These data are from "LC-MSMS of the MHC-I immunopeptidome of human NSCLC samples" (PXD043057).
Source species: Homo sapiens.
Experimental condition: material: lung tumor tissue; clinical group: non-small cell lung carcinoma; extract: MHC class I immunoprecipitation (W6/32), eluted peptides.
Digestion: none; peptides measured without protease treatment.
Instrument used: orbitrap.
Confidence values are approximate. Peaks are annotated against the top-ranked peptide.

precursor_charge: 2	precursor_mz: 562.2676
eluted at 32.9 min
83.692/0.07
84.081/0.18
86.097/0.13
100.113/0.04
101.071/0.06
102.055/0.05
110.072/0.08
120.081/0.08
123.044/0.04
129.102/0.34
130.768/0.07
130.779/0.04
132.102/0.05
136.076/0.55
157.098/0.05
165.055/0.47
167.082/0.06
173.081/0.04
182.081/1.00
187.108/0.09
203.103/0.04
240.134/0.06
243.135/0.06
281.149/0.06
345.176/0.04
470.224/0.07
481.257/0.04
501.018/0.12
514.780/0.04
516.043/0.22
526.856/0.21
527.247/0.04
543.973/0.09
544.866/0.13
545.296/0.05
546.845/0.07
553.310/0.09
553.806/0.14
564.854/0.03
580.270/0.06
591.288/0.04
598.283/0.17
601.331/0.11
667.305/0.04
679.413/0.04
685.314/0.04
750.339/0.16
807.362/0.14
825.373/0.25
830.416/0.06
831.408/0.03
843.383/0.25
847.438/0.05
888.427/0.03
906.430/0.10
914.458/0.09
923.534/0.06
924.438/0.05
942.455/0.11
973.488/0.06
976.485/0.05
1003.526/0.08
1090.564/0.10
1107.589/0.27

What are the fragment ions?
  182.08 y1
  281.15 y2
  470.22 b4
  598.28 b5
  685.31 b6
  843.38 b8
  942.46 b9
  580.27 b5-18
  667.31 b6-18
  825.37 b8-18
  924.44 b9-18
  914.46 a9
  345.18 STGV internal
  84.08 imm K-17
  101.07 imm Q
  102.06 imm E
  136.08 imm Y

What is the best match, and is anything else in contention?
1. [Gln->pyro-Glu]-QTEKQSTGVY, probability 0.99